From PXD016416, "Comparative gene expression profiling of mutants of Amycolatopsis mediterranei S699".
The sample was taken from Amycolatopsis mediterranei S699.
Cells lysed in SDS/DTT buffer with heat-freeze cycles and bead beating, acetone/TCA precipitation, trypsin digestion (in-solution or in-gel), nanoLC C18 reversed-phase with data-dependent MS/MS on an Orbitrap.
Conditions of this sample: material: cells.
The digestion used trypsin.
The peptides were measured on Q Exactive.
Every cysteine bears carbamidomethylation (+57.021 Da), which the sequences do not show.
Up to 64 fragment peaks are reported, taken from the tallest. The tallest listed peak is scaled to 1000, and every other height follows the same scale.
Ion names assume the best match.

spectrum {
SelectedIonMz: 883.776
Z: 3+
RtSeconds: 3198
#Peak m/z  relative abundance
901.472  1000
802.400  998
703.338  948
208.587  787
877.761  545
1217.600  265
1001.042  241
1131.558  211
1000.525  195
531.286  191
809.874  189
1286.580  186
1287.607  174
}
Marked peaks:
531.286 → y4
703.338 → y6 +GD
802.400 → y7 +V
901.472 → y8 +V
1000.525 → y18^2
1131.558 → y20^2 +FD
1217.600 → y22^2 +GD
1286.580 → b12-NH3
809.874 → b15-NH3^2
877.761 → precursor-H2O^3
Best candidate: QSGDFDFRPGPVFANIVVGDEINR (good, 90%)
Mods: none; Share of listed intensity explained: 80%; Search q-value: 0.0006; Protein match: MoxR-like ATPase (RAM_32145, A0A9R0P2F0); Taxon: Amycolatopsis mediterranei; Observed mass: 2648.306 Da